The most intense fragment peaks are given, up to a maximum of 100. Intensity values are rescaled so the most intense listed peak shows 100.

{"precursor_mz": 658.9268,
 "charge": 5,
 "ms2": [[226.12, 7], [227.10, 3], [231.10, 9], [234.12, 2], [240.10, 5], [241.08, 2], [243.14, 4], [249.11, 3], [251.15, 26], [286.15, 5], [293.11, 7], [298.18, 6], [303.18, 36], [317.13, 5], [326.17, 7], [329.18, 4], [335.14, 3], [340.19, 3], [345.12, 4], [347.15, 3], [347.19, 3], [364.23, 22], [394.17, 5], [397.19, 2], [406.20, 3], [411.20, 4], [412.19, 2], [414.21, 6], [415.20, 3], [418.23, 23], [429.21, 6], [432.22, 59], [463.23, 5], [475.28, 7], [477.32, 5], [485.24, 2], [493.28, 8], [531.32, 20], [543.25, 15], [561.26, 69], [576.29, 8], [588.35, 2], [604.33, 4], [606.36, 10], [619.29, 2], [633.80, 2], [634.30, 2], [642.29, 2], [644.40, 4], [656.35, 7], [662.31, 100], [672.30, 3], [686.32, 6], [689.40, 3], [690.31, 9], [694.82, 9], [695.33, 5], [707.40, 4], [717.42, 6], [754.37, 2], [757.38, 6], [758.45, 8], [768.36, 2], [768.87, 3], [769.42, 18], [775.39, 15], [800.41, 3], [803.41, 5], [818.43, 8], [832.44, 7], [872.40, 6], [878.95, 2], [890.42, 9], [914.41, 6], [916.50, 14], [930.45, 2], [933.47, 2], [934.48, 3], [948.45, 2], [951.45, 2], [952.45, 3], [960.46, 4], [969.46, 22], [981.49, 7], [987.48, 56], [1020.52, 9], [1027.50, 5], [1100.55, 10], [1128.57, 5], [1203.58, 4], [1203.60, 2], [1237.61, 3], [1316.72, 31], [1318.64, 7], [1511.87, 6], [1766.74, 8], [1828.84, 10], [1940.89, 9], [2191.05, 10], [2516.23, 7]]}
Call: ADNKFNKEQQNAFYEILHLPN[Deamidated]LTEEQR
How sure: 99%
Other contenders: none
Theoretical neutral mass: 3289.6004 Da
Precursor error: -0.8 ppm
Explained intensity: 65%
Bonds covered: 18 of 26
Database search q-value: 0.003
Protein: Immunoglobulin G-binding protein A (spa, P38507)
Position in protein: 270-296
Order taken from the database: A1-K4, E8-Q10, N11-A12, Y14-E15, Q26-R27
Ion assignments: 231.10 [int TE]; 243.14 [int NK]; 251.15 [int LH]; 286.15 [y2-NH3]; 293.11 [int YE]; 303.18 [y2]; 326.17 [int LPN[Deamidated]]; 364.23 [int ILH]; 406.20 [int YEI]; 411.20 [b4-H2O]; 412.19 [b4-NH3]; 414.21 [y3-H2O]; 415.20 [y3-NH3]; 429.21 [b4]; 432.22 [y3]; 463.23 [int HLPN[Deamidated]]; 477.32 [int ILHL]; 485.24 [y8-H2O²⁺]; 543.25 [y4-H2O]; 561.26 [y4]; 576.29 [b5]; 662.31 [y5]; 672.30 [b6-H2O]; 686.32 [b12-NH3²⁺]; 690.31 [b6]; 694.82 [b12²⁺]; 757.38 [y6-H2O]; 768.36 [b13²⁺]; 768.87 [b13²⁺ M+1]; 775.39 [y6]; 800.41 [b7-H2O]; 818.43 [b7]; 872.40 [y7-H2O]; 890.42 [y7]; 914.41 [b15²⁺]; 969.46 [y8-H2O]; 987.48 [y8]; 1027.50 [b17²⁺]; 1100.55 [y9]; 1203.58 [b10]; 1237.61 [y10]; 1940.89 [b16]; 2191.05 [b18]; 2516.23 [b21]

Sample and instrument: This sample is of Saccharomyces cerevisiae origin. The study examines how the mitochondrial outer membrane receptor Tom70 recruits cytosolic chaperones and protects the cytosol from mitochondrial precursor stress. This dataset is a GFP-Trap co-immunoprecipitation of a Tah1-related bait from yeast lysates analysed by LC-MS/MS to identify interaction partners. Conditions of this sample: material: cell lysate; extract: GFP-Trap immunoprecipitate. Digestion enzyme: trypsin. The data come from Q Exactive HF. Where isotope peaks gave a fragment's charge, it was converted to its singly charged m/z.